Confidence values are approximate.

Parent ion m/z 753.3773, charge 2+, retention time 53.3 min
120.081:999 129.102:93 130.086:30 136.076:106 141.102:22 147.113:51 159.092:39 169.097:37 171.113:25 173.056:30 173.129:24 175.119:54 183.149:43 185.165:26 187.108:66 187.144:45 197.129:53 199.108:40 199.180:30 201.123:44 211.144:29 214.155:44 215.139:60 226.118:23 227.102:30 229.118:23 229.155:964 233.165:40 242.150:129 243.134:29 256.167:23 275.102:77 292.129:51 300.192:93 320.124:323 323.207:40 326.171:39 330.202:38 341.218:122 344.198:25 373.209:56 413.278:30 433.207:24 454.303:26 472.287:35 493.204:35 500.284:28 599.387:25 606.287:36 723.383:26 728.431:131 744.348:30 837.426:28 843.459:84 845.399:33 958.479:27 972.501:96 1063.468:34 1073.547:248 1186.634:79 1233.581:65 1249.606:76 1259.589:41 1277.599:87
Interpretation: DGFLTEDERLTPL
Confidence: confident
Elemental formula: C66H104N16O24
Monoisotopic mass: 1504.7409 Da
Intensity explained: 66%
Cleavages seen: 10 of 12
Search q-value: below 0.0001
Protein match: Collectrin (Cltrn, Q9ESG4)
Cleavage: one end was not made by the enzyme
Fragment assignments: 120.081 is F immonium | 229.155 is y2 | 320.124 is b3 | 1073.547 is y9 | 728.431 is y6 | 972.501 is y8 | 1277.599 is b11 | 843.459 is y7 | 1186.634 is y10 | 1249.606 is a11 | 215.139 is internal LT | 197.129 is internal LT-H2O | 292.129 is a3 | 187.144 is internal LT-CO | 1259.589 is b11-H2O | 199.108 is internal TP | 330.202 is y3 | 1063.468 is b9 | 173.056 is b2 | 211.144 is y2-H2O | 500.284 is internal ERLT | 171.113 is internal TP-CO | 599.387 is y5 | 433.207 is b4

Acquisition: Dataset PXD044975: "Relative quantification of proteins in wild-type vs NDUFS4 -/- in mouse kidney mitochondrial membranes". The sample analysed here came from Mus musculus. Proteins were cut into peptides with trypsin. Fragmentation by HCD; spectra measured on Q Exactive HF.